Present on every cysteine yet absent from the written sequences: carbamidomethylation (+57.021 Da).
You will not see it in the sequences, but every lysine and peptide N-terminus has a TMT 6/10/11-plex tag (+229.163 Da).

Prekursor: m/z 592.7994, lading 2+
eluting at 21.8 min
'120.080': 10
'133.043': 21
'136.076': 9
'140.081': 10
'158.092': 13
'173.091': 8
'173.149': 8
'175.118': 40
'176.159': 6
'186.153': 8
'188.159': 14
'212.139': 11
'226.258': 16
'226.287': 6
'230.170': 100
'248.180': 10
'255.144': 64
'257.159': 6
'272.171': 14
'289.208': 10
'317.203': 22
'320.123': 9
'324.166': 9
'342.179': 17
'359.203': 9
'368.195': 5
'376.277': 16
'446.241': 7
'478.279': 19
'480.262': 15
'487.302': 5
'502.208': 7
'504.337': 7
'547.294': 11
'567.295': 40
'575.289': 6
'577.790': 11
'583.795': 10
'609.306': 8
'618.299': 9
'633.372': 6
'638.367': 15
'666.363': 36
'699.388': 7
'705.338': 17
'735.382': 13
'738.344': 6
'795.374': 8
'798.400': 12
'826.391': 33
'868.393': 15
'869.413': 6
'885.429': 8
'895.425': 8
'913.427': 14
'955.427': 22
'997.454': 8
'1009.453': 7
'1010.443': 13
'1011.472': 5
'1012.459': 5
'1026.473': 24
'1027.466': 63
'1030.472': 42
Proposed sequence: SYSVCSPR, probability 0.99
Mods: only the fixed ones
Molecular formula: C47[13C]4H82N13[15N]O16S
Calculated mass: 1183.5858 Da
Bonds covered: 7 of 7
Protein's organism: Homo sapiens
Measured neutral mass: 1183.584 Da
Annotation: 175.118 [y1]; 272.171 [y2]; 359.203 [y3]; 618.299 [y5]; 705.338 [y6]; 868.393 [y7]; 317.203 [b1]; 480.262 [b2]; 567.295 [b3]; 666.363 [b4]; 826.391 [b5]; 913.427 [b6]; 158.092 [y1-NH3]; 255.144 [y2-NH3]; 342.179 [y3-NH3]; 502.208 [y4-NH3]; 895.425 [b6-H2O]; 289.208 [a1]; 638.367 [a4]; 798.400 [a5]; 885.429 [a6]; 583.795 [p-H2O(2+)]; 133.043 [imm C(cam)]; 136.076 [imm Y]; 230.170 [intact tag]

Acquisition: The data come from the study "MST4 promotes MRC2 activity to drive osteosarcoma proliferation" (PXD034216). Sampled organism(s): Homo sapiens. Sample conditions: strain: SaOS-2; material: osteosarcoma cells; tmt mix: MST4 overexpression and empty vector control, three replicates each. Digest: trypsin. Instrument: Orbitrap Fusion, HCD.